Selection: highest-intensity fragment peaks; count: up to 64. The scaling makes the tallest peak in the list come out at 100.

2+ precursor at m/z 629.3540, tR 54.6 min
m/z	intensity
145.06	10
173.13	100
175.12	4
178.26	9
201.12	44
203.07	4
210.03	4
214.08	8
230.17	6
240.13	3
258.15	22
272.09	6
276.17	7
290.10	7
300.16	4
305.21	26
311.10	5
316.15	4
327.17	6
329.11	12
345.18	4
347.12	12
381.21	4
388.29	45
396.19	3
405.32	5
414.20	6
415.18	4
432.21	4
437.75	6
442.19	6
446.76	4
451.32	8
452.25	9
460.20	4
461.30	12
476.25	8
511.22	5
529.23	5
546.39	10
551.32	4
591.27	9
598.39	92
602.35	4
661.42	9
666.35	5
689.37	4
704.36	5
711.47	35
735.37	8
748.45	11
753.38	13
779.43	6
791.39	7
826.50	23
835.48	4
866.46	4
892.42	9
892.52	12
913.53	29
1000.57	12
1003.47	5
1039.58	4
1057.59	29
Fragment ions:
173.13	a2+
598.39	y2+
201.12	b2+
711.47	y3+
1057.59	y7+
913.53	y5+
305.21	whole tag
826.50	y4+
258.15	b3+
1000.57	y6+
347.12	internal GSSD
748.45	internal SDLK[TMTpro]
145.06	internal GS
546.39	internal LK[TMTpro]
661.42	internal DLK[TMTpro]
290.10	internal SSD
272.09	internal SSD-H2O
327.17	b4-H2O+
414.20	b5-H2O+
529.23	b6-H2O+
203.07	internal SD
345.18	b4+
432.21	b5+
1039.58	y7-H2O+
316.15	internal SDL
240.13	b3-H2O+
Matches:
1) SLGSSDLK[TMTpro]F [high]
PTMs: a TMTpro tag on K8 | Formula: C50[13C]7H93N11[15N]2O18 | Precursor mass error: -0.2 ppm | Share of listed intensity explained: 65% | Bond coverage: 6 of 8 | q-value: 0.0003 | Species: Mus musculus | Observed mass: 1256.693 Da | Residues the ladder does not order: S1-L2, K8-F9

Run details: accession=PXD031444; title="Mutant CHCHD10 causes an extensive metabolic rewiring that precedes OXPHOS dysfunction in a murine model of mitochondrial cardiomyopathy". The sample analysed here came from Mus musculus. Experimental condition: material: heart. Protease used: trypsin. The instrument in this experiment was Orbitrap Fusion Lumos; ions were fragmented by HCD.